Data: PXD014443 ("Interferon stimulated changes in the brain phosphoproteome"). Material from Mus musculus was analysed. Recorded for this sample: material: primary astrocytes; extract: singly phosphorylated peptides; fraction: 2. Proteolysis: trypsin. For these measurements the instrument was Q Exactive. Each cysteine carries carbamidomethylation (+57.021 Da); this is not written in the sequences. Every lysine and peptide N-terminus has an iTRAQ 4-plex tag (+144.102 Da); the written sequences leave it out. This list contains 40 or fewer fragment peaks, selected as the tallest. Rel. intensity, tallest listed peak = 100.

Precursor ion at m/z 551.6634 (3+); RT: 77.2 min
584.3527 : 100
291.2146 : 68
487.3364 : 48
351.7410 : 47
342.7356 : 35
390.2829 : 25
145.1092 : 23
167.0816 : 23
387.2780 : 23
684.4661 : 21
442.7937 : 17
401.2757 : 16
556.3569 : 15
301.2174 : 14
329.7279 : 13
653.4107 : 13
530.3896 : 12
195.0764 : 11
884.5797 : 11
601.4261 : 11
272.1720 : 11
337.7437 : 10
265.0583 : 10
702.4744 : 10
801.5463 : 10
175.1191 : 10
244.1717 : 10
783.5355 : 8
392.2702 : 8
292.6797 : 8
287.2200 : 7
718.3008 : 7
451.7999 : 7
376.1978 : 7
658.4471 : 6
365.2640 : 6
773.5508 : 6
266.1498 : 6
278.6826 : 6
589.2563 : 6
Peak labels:
291.2146	y1 +K
390.2829	y2 +V
487.3364	y3 +P
244.1717	y3 2+
376.1978	y5 2+ +PS(ph)
530.3896	b2 +LK
601.4261	b3 +A
301.2174	b3 2+
702.4744	b4 +T
351.7410	b4 2+
801.5463	b5 +V
401.2757	b5 2+
451.7999	b6 2+ +T
556.3569	y4-H3PO4
278.6826	y4-H3PO4 2+
653.4107	y5-H3PO4
684.4661	b4-H2O
342.7356	b4-H2O 2+
783.5355	b5-H2O
392.2702	b5-H2O 2+
884.5797	b6-H2O
442.7937	b6-H2O 2+
773.5508	a5
265.0583	internal PS(ph)
145.1092	intact tag
Sequences that fit: {"LKATVTPS(ph)PVK": "98%"}
Mods: phosphorylation on S8 | Chemical formula: C64[13C]9H130N16[15N]3O21P | Monoisotopic mass: 1651.9639 Da | Precursor mass error: +2.7 ppm | Matched intensity: 65% | Cleavages seen: 8 of 10 | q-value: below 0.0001 | Protein: Nuclear ubiquitous casein and cyclin-dependent kinase substrate 1 (Nucks1, Q80XU3) | Residues: 174-184 | Organism: Mus musculus | Observed mass: 1651.968 Da | Stretches of unproven order: L1-K2, P7-S8